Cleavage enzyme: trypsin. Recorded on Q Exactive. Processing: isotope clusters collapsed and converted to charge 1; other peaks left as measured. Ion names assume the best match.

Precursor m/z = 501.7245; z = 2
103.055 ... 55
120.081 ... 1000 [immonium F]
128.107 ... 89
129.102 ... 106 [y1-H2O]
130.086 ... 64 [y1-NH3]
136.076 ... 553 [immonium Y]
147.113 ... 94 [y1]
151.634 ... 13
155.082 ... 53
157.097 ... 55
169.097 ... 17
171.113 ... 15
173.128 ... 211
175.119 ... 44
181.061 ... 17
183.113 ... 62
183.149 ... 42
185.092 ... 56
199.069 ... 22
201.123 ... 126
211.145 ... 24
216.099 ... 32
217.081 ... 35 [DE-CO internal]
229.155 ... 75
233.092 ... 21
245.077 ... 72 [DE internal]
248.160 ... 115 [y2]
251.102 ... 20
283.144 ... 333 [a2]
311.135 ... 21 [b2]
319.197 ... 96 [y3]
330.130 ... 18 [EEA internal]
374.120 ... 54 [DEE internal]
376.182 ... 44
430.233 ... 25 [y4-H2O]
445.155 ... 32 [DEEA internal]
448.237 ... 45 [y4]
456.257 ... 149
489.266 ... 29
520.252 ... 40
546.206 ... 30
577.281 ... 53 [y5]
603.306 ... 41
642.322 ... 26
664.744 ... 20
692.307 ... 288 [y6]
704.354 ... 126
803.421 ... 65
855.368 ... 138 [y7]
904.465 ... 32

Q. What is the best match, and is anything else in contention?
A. FYDEEATK
ID confidence: 0.99